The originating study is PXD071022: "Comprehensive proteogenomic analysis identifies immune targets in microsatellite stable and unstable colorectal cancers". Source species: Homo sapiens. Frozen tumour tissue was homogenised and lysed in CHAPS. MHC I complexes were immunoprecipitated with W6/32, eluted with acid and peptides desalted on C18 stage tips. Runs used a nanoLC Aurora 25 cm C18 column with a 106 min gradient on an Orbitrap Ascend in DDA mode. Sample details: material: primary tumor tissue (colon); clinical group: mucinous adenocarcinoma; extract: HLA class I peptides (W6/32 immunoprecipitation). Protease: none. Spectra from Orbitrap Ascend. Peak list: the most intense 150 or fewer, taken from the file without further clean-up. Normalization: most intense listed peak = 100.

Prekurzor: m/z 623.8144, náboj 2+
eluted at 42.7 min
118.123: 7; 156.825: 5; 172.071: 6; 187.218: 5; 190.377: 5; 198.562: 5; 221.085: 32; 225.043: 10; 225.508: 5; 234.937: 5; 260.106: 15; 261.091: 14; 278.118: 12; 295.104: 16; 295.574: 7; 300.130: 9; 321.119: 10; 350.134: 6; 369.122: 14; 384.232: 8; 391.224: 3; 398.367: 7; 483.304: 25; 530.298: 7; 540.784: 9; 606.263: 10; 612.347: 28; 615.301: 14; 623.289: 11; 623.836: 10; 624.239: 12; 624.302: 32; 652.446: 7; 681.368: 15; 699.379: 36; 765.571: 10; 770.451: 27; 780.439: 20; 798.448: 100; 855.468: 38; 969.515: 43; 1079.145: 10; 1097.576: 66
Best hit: RQVVESVGNQM
P(correct): 99%
Molecular formula: C50H87N17O18S; Calculated monoisotopic mass: 1245.6136 Da; Bond coverage: 8 of 10; Protein: Serine/threonine-protein kinase RIO2 (RIOK2, Q9BVS4); Location: 91-101; Taxon: Homo sapiens
Fragment annotation:
798.448 b7
1097.576 b10
969.515 b9
855.468 b8
699.379 b6
612.347 b5
770.451 a7
483.304 b4
780.439 b7-H2O
681.368 b6-H2O
260.106 y2-H2O
261.091 y2-NH3
615.301 precursor-NH3 2+
278.118 y2
300.130 internal-GNQ
384.232 b3
172.071 internal-GN